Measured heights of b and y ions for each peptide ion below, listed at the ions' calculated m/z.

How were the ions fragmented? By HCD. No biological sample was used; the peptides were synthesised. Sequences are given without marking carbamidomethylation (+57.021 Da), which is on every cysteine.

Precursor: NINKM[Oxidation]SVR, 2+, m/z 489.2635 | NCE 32
175.119, 21 (y1)
228.134, 37 (b2)
274.187, 5 (y2)
318.679, 7 (y5²⁺)
342.177, 6 (b3)
361.219, 17 (y3)
375.700, 43 (y6²⁺)
432.242, 25 (y7²⁺)
470.272, 2 (b4)
508.255, 27 (y4)
617.308, 2 (b5)
636.350, 24 (y5)
704.340, 2 (b6)
750.393, 100 (y6)
803.408, 1 (b7)
863.477, 2 (y7)

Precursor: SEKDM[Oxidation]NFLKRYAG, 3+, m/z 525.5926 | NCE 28
147.076, 2 (y2)
217.082, 35 (b2)
297.672, 5 (y5²⁺)
310.140, 2 (y3)
345.177, 1 (b3)
354.214, 6 (y6²⁺)
361.145, 4 (b6²⁺)
427.748, 7 (y7²⁺)
434.679, 7 (b7²⁺)
460.204, 10 (b4)
466.241, 11 (y4)
484.769, 4 (y8²⁺)
558.287, 21 (y9²⁺)
594.336, 30 (y5)
607.239, 2 (b5)
615.800, 48 (y10²⁺)
679.848, 100 (y11²⁺)
707.420, 16 (y6)
721.282, 7 (b6)
744.369, 5 (y12²⁺)
854.488, 2 (y7)
868.351, 3 (b7)

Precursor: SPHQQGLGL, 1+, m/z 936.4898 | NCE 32
189.123, 4 (y2)
322.151, 30 (b3)
450.210, 28 (b4)
487.287, 10 (y5)
578.268, 16 (b5)
615.346, 17 (y6)
635.290, 10 (b6)
748.374, 18 (b7)
752.405, 100 (y7)
805.395, 8 (b8)
849.458, 10 (y8)

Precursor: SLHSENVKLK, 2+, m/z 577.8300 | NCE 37
147.113, 100 (y1)
201.123, 13 (b2)
260.197, 54 (y2)
338.182, 55 (b3)
388.292, 22 (y3)
425.214, 11 (b4)
477.772, 79 (y8²⁺)
487.360, 8 (y4)
554.257, 10 (b5)
601.403, 10 (y5)
668.300, 37 (b6)
730.446, 16 (y6)
767.368, 36 (b7)
817.478, 70 (y7)
954.537, 28 (y8)

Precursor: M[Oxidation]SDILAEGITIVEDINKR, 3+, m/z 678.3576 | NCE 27
175.119, 3 (y1)
235.075, 21 (b2)
350.102, 21 (b3)
463.186, 17 (b4)
493.785, 3 (y8²⁺)
544.309, 3 (y9²⁺)
576.270, 4 (b5)
600.851, 3 (y10²⁺)
629.362, 17 (y11²⁺)
645.368, 3 (y5)
647.307, 3 (b6)
693.883, 24 (y12²⁺)
729.402, 80 (y13²⁺)
774.410, 12 (y6)
785.944, 100 (y14²⁺)
842.486, 30 (y15²⁺)
873.479, 20 (y7)
899.999, 31 (y16²⁺)
943.515, 17 (y17²⁺)
986.563, 4 (y8)
1087.611, 18 (y9)

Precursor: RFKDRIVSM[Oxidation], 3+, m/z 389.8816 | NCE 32
166.053, 56 (y1)
253.085, 15 (y2)
304.177, 7 (b2)
352.204, 100 (b5²⁺)
408.746, 54 (b6²⁺)
432.272, 3 (b3)
458.280, 56 (b7²⁺)
501.796, 15 (b8²⁺)
547.299, 21 (b4)
816.484, 3 (b6)

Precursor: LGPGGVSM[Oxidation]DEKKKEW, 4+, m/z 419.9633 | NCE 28
171.113, 13 (b2)
205.097, 7 (y1)
325.187, 3 (b4)
334.140, 2 (y2)
359.716, 6 (y5²⁺)
382.208, 49 (b5)
399.525, 18 (y9³⁺)
424.237, 8 (y6²⁺)
432.548, 3 (y10³⁺)
462.235, 5 (y3)
470.562, 2 (y12³⁺)
481.277, 4 (b6)
481.751, 13 (y7²⁺)
502.913, 71 (y13³⁺)
521.921, 16 (y14³⁺)
555.268, 16 (y8²⁺)
590.330, 3 (y4)
598.784, 100 (y9²⁺)
648.319, 5 (y10²⁺)
676.829, 8 (y11²⁺)
705.340, 43 (y12²⁺)
718.425, 3 (y5)
847.467, 1 (y6)
962.494, 3 (y7)

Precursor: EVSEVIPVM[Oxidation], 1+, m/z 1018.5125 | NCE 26
166.053, 5 (y1)
265.122, 2 (y2)
316.150, 5 (b3)
362.174, 100 (y3)
445.193, 7 (b4)
475.258, 11 (y4)
544.261, 22 (b5)
657.345, 9 (b6)